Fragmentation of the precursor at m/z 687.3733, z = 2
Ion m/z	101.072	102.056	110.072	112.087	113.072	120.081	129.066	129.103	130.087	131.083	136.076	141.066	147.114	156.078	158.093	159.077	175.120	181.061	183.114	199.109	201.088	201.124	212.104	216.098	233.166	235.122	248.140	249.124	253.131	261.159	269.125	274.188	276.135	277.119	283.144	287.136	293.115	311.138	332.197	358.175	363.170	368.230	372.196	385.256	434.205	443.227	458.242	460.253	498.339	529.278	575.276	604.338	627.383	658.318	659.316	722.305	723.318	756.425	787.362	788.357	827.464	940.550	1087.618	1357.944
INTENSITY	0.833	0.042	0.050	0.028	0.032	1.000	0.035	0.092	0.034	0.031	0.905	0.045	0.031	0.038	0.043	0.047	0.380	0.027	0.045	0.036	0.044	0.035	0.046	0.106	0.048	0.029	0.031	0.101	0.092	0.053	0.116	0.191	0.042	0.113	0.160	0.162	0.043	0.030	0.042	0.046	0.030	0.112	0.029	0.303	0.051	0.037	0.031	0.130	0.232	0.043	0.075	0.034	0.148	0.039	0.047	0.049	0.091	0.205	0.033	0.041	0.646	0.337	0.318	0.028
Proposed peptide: ASQFLAEELPIR
Reliability: 0.99
Also possible: none in contention
Elemental formula: C62H100N16O19; Calculated monoisotopic mass: 1372.7351 Da; Matched intensity: 66%; Bond coverage: 9 of 11; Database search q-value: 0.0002; Source protein: Protein-serine/threonine kinase (SMACR_06751, A0A8S8ZSG7)
Interpreted peaks:
101.07 → Q immonium
102.06 → E immonium
112.09 → R-NH3 immonium
120.08 → F immonium
131.08 → a2
141.07 → b2-H2O
158.09 → y1-NH3
159.08 → b2
175.12 → y1
201.09 → internal AE
216.10 → internal SQ
233.17 → internal FL-CO
248.14 → internal QF-CO
261.16 → internal FL
269.13 → b3-H2O
276.14 → internal QF
287.14 → b3
332.20 → internal FLA
363.17 → internal SQF
368.23 → y3-NH3
385.26 → y3
434.21 → b4
498.34 → y4
529.28 → b5-H2O
627.38 → y5
756.43 → y6
827.46 → y7
940.55 → y8
1087.62 → y9

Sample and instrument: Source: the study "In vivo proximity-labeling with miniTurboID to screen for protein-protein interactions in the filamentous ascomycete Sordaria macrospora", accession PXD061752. The specimen is from Sordaria macrospora. Recorded for this sample: material: mycelium, biotin affinity-enriched proteins; medium: Biomalt maize medium. The proteins had been digested by trypsin. The peptides were measured on Q Exactive HF. Fragments with a clear isotope pattern were recalculated as singly charged ions.